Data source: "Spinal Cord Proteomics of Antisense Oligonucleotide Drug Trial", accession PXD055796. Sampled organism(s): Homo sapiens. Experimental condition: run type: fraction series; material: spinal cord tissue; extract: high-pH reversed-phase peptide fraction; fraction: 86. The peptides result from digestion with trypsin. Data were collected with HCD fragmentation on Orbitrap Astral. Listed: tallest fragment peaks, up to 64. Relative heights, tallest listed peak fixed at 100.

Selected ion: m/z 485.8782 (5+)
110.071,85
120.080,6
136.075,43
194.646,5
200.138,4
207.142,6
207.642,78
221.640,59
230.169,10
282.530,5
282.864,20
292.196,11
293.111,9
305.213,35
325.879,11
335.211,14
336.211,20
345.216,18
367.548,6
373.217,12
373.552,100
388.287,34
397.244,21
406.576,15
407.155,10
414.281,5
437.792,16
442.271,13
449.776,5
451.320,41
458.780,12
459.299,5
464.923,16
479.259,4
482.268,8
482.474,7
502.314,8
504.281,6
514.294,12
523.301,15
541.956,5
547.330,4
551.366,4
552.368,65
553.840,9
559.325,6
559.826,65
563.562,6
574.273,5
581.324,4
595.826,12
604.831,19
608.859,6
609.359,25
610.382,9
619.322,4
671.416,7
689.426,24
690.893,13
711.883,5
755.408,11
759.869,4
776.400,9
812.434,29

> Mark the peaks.
y1 (451.320); y2 (552.368); y3 (689.426); y3++ (345.216); y5++ (458.780); y6++ (523.301); y7++ (604.831); y9++ (711.883); y10++ (776.400); b1 (442.271); b1++ (221.640); b2++ (437.792); b2+++ (292.196); b3++ (502.314); b3+++ (335.211); b4++ (559.826); b4+++ (373.552); b5++ (609.359); b5+++ (406.576); b6++ (690.893); b7++ (755.408); b8++ (812.434); b8+++ (541.956); y3-H2O (671.416); y3-H2O++ (336.211); y5-H2O++ (449.776); y6-H2O++ (514.294); y7-H2O++ (595.826); a1 (414.281); parent-NH3^5 (482.474); int(YE) (293.111); int(YEN) (407.155); imm H (110.071); imm Y (136.075); whole tag (305.213)

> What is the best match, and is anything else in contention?
(+304.21)-HK(+304.21)EDVYENLHTK(+304.21)
Confidence: confident, 99%

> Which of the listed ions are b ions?
b1, b2, b3, b4, b5, b6, b7 and b8.